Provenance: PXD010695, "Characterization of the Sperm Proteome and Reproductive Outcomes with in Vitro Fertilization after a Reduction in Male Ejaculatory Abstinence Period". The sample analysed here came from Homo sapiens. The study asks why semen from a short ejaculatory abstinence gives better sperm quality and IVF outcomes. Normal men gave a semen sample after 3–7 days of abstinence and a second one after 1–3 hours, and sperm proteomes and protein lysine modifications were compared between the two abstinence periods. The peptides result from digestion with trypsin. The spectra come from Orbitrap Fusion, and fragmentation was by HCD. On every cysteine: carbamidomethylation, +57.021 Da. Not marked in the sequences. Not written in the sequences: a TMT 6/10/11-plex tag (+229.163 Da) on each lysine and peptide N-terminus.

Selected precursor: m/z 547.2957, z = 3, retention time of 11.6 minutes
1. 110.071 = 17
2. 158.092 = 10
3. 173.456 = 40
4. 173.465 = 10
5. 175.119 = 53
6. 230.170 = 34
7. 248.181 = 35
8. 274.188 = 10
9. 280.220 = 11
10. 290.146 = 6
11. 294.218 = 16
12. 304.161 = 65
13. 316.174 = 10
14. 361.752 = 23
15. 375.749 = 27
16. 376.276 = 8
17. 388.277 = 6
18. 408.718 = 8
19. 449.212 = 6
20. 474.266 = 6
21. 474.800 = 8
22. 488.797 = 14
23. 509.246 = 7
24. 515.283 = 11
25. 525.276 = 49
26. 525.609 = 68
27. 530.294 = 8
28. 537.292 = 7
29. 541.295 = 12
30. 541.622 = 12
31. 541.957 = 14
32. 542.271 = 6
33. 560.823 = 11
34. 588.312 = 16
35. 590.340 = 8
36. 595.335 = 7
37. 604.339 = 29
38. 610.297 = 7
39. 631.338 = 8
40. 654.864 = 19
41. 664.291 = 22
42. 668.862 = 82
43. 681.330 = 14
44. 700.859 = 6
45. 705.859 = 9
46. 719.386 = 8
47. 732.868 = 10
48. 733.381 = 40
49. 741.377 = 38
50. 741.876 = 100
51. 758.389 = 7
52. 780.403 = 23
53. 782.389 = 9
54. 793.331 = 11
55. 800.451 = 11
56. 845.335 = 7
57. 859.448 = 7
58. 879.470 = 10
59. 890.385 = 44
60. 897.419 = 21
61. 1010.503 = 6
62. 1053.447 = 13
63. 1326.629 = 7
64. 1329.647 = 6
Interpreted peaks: b8^2 668.862 | y2 304.161 | y1 175.119 | y8 890.385 | b9^2 733.381 | intact tag 230.170 | b7^2 604.339 | b2^2 375.749 | y6 664.291 | b1^2 294.218 | p-17^3 M+1 541.957 | b4^2 488.797 | y9 1053.447 | p-18^3 541.295 | p-17^3 541.622 | b6^2 560.823 | y7 793.331 | y1-17 158.092 | b7-18^2 595.335
Call: KYPEGSSEER
Match probability: 0.99
Mods: only the fixed ones; Calculated mass: 1638.8619 Da; Intensity explained: 42%; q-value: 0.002; Peptide ends: one end was not made by the enzyme; Residues whose order the peaks leave open: G5-S6